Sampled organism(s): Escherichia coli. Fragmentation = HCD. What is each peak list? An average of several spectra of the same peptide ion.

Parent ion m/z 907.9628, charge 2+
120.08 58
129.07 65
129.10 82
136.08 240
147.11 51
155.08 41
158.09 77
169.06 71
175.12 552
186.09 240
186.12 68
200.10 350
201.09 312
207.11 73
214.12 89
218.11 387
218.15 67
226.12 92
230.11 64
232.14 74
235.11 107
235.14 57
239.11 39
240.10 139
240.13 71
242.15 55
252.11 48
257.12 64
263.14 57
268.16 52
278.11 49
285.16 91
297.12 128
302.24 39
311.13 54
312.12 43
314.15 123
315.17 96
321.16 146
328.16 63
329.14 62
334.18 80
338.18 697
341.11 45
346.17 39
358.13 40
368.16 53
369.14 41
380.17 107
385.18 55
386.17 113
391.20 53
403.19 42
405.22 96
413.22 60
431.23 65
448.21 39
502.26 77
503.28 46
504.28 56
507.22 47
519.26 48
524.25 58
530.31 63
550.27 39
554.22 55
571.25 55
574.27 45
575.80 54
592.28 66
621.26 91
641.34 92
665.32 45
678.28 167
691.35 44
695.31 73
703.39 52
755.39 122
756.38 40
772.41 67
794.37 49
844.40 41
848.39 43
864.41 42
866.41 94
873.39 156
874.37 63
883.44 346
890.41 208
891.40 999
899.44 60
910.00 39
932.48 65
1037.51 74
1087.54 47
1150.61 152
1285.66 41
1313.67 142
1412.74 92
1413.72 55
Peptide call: SFVAVHNQPGLYVGQQA
Reliability: 99%
Molecular formula: C82H123N23O24 | Theoretical neutral mass: 1813.9111 Da | Matched intensity: 40% | Cleavages seen: 13 of 16 | Protein: Outer membrane protein Slp (slp, P37194) | Order not shown by the fragments: S1-F2, P9-G10, Q16-A17
Identified fragments:
218.11 → y2
346.17 → y3
403.19 → y4
502.26 → y5
665.32 → y6
932.48 → y9
235.11 → b2
334.18 → b3
405.22 → b4
504.28 → b5
641.34 → b6
755.39 → b7
883.44 → b8
1037.51 → b10
519.26 → b10++
1150.61 → b11
575.80 → b11++
1313.67 → b12
1412.74 → b13
200.10 → y2-H2O
201.09 → y2-NH3
328.16 → y3-H2O
329.14 → y3-NH3
385.18 → y4-H2O
386.17 → y4-NH3
866.41 → b8-NH3
207.11 → a2
1285.66 → a12
899.44 → prec-NH3++
268.16 → PGL internal
285.16 → VGQ internal
314.15 → GQQ internal
380.17 → HNQ internal
413.22 → VGQQ internal
431.23 → PGLY internal
448.21 → YVGQ internal
120.08 → Imm-F
136.08 → Imm-Y
756.38 → b7 iso1